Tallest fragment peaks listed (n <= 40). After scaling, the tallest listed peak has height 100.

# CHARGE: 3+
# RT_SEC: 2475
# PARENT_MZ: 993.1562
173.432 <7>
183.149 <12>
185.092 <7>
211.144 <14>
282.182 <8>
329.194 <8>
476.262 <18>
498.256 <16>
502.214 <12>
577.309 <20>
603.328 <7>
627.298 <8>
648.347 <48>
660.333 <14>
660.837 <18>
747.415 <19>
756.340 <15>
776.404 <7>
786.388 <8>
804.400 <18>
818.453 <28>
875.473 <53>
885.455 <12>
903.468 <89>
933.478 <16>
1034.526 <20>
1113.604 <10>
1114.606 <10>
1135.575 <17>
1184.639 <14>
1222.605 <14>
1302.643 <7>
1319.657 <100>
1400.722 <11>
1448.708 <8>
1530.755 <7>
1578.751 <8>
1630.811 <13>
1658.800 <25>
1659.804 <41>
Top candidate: FRDLANSVPLATDEEPSTTDAVATFRGP (confidence 99%)
Modifications: none | Elemental formula: C129H201N35O46 | Calculated monoisotopic mass: 2976.4465 Da | Precursor error: +0.1 ppm | Explained intensity: 95% | Precursor neutral mass: 2976.447 Da | Order not shown by the fragments: F1-A5, N6-S7, P9-L10, T12-D13, R26-P28
Ion assignments:
internal-PL-CO 183.149
internal-PS 185.092
internal-PL 211.144
internal-PLA 282.182
y3+ 329.194
y4+ 476.262
internal-PLATD 498.256
internal-PSTTD 502.214
y5+ 577.309
b5+ 603.328
internal-PLATDE 627.298
y6+ 648.347
y13++ 660.333
y13++ iso1 660.837
y7+ 747.415
a7+ 776.404
b7-H2O+ 786.388
b7+ 804.400
y8+ 818.453
a8+ 875.473
b8-H2O+ 885.455
b8+ 903.468
y9+ 933.478
y10+ 1034.526
b10+ 1113.604
b10+ iso1 1114.606
y11+ 1135.575
b11+ 1184.639
y12+ 1222.605
y13-NH3+ 1302.643
y13+ 1319.657
b13+ 1400.722
y14+ 1448.708
a15+ 1630.811
b15+ 1658.800
b15+ iso1 1659.804

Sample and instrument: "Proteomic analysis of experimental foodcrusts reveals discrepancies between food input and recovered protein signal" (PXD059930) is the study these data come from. Cleavage enzyme: trypsin. The measurements used Orbitrap Fusion as the mass spectrometer and HCD for fragmentation.